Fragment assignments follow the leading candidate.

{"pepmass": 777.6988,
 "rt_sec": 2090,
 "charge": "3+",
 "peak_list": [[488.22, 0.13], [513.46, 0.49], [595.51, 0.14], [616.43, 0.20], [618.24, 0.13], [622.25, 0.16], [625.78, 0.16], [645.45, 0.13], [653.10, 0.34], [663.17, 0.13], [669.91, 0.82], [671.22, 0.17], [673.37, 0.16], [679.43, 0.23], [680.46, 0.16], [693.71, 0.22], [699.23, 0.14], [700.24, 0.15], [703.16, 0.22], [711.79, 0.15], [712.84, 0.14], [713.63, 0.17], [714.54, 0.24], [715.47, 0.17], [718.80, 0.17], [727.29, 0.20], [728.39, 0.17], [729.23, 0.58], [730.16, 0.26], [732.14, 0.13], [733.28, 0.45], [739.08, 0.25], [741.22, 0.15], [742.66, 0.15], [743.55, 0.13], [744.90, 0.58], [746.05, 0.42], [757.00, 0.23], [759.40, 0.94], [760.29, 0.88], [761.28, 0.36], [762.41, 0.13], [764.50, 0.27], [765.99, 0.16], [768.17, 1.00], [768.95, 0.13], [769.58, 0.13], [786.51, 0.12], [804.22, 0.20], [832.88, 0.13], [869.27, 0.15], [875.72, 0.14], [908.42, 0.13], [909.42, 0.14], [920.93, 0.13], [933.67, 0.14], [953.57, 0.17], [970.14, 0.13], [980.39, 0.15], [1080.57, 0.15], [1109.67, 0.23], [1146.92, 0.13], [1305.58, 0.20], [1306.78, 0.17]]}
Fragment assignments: no ion series assigned
Candidates: unknown
Neutral mass: 2330.075 Da

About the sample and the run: Sample organism: Homo sapiens. Enzymatic digestion was performed using trypsin. For these measurements the instrument was LTQ Orbitrap Velos and fragmentation was done by CID. The fragment scans are low resolution (about ±0.5 m/z).